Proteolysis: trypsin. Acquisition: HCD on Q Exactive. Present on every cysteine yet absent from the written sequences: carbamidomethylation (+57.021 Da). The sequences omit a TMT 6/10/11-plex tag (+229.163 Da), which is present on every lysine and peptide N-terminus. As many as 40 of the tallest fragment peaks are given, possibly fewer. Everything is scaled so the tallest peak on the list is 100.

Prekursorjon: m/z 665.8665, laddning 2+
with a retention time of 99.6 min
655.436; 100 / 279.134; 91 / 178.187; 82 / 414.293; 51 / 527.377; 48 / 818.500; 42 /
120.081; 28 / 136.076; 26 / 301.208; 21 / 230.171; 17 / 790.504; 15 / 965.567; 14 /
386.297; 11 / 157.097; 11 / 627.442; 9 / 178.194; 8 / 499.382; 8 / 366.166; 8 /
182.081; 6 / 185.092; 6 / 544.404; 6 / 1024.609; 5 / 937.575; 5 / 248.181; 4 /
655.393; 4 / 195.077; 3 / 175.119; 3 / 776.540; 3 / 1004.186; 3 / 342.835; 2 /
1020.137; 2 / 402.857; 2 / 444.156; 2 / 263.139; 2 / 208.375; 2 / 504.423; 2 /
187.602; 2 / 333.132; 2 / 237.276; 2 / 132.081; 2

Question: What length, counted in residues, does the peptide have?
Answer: Its length is 9 residues.

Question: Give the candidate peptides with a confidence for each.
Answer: ALIQYFSPY
Confidence: confident

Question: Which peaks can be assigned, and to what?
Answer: 655.436 b4, 279.134 y2, 414.293 b2, 527.377 b3, 818.500 b5, 120.081 imm(F), 136.076 imm(Y), 301.208 b1, 230.171 tag ion, 790.504 a5, 965.567 b6, 386.297 a2, 157.097 int(SP-CO), 627.442 a4, 499.382 a3, 366.166 y3, 182.081 y1, 185.092 int(SP), 937.575 a6

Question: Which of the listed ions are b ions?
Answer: b1, b2, b3, b4, b5 and b6.

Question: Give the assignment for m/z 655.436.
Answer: Peak at m/z 655.436, assigned b4: the first 4 residues (ALIQ), charge 1+.

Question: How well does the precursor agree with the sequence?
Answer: The calculated m/z comes out at 665.8659, for an error of +1.0 ppm.